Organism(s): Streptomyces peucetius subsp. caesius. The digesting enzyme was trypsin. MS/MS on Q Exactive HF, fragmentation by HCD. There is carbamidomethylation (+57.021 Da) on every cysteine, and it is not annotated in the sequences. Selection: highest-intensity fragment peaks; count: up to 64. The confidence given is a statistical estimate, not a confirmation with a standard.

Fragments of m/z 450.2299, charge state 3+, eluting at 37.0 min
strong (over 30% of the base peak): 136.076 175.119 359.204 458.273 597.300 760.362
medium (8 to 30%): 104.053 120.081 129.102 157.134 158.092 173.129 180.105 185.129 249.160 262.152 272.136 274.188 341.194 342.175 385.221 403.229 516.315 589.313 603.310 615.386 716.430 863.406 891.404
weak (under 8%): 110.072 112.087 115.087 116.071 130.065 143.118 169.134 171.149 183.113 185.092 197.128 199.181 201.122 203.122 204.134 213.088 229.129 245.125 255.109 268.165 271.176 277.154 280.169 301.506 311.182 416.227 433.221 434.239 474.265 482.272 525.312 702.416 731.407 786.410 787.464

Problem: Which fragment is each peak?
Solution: y_3 359.204; y_1 175.119; b_5 597.300; Imm-Y 136.076; b_6 760.362; y_4 458.273; b_7 891.404; Imm-M 104.053; a_7 863.406; y_3++ 180.105; y_3-NH3 342.175; y_5 589.313; y_2 262.152; y_3-H2O 341.194; b_3 385.221; y_1-NH3 158.092; b_2 272.136; b_2-NH3 255.109; Imm-R-NH3 112.087; y_2-NH3 245.125; int. PD 213.088; b_4 482.272; int. PS 185.092; int. VP 197.128; int. VP-CO 169.134

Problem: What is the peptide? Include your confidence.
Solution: DRLPDYMVPSR (confidence 99%)